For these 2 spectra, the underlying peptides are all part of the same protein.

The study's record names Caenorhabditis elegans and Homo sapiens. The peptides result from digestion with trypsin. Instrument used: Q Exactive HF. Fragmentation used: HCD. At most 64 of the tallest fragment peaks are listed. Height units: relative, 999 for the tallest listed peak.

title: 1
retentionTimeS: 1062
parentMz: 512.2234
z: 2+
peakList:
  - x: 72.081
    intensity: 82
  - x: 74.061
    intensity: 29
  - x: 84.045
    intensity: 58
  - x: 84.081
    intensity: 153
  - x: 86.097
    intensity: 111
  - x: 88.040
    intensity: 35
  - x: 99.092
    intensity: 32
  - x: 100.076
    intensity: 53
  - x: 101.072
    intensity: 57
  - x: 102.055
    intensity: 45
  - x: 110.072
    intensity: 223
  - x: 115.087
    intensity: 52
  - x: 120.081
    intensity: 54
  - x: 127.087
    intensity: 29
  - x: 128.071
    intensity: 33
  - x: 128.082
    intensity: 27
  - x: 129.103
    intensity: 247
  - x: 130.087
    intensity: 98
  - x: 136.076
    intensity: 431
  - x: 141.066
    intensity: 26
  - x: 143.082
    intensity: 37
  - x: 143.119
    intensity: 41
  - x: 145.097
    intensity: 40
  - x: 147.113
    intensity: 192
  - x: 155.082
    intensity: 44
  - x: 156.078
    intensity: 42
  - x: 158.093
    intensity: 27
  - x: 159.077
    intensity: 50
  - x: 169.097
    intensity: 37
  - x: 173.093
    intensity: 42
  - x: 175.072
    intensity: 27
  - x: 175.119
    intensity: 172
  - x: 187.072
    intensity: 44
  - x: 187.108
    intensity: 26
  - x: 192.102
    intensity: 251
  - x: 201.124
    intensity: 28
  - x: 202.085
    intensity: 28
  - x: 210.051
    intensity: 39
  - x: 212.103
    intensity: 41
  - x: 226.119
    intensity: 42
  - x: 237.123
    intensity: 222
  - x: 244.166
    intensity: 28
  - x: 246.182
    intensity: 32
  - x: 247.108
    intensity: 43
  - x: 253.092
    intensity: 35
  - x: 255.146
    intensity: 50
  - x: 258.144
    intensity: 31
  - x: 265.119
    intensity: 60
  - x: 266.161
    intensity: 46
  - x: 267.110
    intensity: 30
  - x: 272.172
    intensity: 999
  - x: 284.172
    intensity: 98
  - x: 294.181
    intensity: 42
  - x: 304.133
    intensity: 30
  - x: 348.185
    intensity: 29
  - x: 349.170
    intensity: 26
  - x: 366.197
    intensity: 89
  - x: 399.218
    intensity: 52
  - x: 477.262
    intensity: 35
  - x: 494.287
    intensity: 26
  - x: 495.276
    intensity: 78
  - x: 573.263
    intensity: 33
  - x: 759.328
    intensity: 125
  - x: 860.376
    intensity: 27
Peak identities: 74.061 (imm. T); 84.045 (imm. E-H2O); 88.040 (imm. D); 102.055 (imm. E); 136.076 (imm. Y); 141.066 (int(TG-H2O)); 158.093 (y1-NH3); 159.077 (int(TG)); 175.119 (y1); 187.072 (int(GE)); 237.123 (a2); 247.108 (b2-H2O); 255.146 (y2-NH3); 265.119 (b2); 272.172 (y2); 304.133 (b3-H2O); 573.263 (y5); 759.328 (y7); 860.376 (y8)
Matches:
- YTGEADDPR: almost certain, 99%

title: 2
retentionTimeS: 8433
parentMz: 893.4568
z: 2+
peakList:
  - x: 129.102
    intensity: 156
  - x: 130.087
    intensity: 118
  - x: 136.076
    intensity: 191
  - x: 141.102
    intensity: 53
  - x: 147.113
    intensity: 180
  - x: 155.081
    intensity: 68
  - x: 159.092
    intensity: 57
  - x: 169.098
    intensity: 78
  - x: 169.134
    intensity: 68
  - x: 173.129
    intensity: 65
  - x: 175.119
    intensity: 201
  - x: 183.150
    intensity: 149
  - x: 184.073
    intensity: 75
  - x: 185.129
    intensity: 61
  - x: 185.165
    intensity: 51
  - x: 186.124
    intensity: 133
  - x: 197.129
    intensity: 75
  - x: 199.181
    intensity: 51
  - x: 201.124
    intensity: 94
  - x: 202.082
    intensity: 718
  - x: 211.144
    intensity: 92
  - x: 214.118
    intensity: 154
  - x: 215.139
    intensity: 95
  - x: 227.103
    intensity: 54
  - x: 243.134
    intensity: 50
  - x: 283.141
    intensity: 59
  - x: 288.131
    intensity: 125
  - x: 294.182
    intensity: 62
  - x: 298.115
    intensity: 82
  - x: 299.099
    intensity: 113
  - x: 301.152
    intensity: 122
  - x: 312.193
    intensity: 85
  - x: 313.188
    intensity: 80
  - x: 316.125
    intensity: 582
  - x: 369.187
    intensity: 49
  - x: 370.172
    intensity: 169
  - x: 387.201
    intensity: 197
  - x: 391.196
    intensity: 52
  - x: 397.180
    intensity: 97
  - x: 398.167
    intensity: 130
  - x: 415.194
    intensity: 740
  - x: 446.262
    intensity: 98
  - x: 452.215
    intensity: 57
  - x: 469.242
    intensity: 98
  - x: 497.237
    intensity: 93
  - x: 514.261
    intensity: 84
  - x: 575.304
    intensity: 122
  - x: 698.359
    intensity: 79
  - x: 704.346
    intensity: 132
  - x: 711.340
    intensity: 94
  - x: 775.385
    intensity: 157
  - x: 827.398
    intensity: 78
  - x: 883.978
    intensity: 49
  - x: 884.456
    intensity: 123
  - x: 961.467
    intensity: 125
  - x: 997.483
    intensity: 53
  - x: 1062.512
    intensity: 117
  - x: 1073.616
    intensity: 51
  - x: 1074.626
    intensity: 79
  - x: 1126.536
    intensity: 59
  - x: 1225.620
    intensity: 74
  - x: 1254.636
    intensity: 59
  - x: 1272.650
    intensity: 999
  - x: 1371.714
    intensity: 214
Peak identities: 129.102 (y1-H2O); 130.087 (y1-NH3); 147.113 (y1); 159.092 (imm. W); 169.134 (int(VP-CO)); 183.150 (int(PL-CO)); 184.073 (b2-H2O); 186.124 (int(NV-CO)); 197.129 (int(VP)); 202.082 (b2); 211.144 (int(PL)); 214.118 (int(NV)); 215.139 (int(LT)); 243.134 (int(LE)); 283.141 (int(SNV-H2O)); 288.131 (a3); 294.182 (int(PLT-H2O)); 298.115 (b3-H2O); 299.099 (b3-NH3); 301.152 (int(SNV)); 312.193 (int(PLT)); 313.188 (int(NVV)); 316.125 (b3); 387.201 (a4); 397.180 (b4-H2O); 398.167 (b4-NH3); 415.194 (b4); 446.262 (y4); 497.237 (b5-NH3); 514.261 (b5); 575.304 (y5); 704.346 (y6); 775.385 (y7); 884.456 (prec-H2O^2+); 961.467 (y8); 1062.512 (y9); 1254.636 (y11-H2O); 1272.650 (y11); 1371.714 (y12)
Matches:
- NSNVVPLTWAEEGLEK: almost certain, 99%

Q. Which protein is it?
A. Domain of unknown function DX domain-containing protein (CELE_T10E9.4, O01600, Caenorhabditis elegans).

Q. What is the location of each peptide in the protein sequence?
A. YTGEADDPR (118-126), NSNVVPLTWAEEGLEK (150-165).

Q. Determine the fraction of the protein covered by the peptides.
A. Together they cover 25 out of 649 residues (4%).